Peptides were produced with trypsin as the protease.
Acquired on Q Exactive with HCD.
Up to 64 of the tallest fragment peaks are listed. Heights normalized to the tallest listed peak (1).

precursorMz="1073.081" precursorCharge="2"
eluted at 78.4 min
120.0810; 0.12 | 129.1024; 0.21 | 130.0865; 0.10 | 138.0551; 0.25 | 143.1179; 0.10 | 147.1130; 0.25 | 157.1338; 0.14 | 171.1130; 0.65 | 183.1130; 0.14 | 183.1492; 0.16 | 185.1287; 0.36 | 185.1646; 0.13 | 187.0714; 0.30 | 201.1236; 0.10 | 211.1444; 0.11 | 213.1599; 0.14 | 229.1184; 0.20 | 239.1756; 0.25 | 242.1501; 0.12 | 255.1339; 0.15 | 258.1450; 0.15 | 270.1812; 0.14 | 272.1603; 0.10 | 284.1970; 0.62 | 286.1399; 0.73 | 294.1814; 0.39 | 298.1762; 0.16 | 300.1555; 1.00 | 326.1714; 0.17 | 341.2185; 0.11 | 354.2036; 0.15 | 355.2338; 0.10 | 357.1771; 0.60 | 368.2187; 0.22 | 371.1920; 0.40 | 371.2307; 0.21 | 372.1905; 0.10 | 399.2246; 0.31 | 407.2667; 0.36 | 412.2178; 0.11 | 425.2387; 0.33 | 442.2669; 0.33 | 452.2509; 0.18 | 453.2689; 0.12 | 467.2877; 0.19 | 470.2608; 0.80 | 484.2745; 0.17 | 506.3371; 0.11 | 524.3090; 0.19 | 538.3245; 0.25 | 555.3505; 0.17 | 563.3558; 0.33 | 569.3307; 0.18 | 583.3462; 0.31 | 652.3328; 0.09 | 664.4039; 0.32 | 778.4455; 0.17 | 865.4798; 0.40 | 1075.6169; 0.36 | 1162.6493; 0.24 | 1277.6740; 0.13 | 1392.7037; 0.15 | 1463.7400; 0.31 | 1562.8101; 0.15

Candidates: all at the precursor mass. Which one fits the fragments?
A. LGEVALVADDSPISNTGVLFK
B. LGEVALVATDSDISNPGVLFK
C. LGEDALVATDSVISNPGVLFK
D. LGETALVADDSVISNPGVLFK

A - LGEVALVADDSPISNTGVLFK. Matching b and y ions: 19 for A, 13 for B, 7 for C and 7 for D.

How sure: near certain, 99%
Peak identities: b3+ (300.1555), b5+ (470.2608), GEV internal (286.1399), b2+ (171.1130), VAL internal (284.1970), GEVA internal (357.1771), y8+ (865.4798), y2+ (294.1814), AL internal (185.1287), y3+ (407.2667), y10+ (1075.6169), y5+ (563.3558), a5+ (442.2669), y6+ (664.4039), b4+ (399.2246), y14+ (1463.7400), b6+ (583.3462), GE internal (187.0714), y1+ (147.1130), y11+ (1162.6493), y1-H2O+ (129.1024), a4+ (371.2307), EV internal (229.1184), b5-H2O+ (452.2509), a6+ (555.3505), y7+ (778.4455), SPI internal (298.1762), PI-CO internal (183.1492), TGV internal (258.1450), y15+ (1562.8101), y13+ (1392.7037), AL-CO internal (157.1338), LV internal (213.1599), GVL internal (270.1812), IS-H2O internal (183.1130), LV-CO internal (185.1646), y12+ (1277.6740), immonium F (120.0810), PISN internal (412.2178), PI internal (211.1444), y4+ (506.3371), ALVA internal (355.2338), y1-NH3+ (130.0865), NTGV internal (372.1905), a2+ (143.1179), IS internal (201.1236), a3+ (272.1603)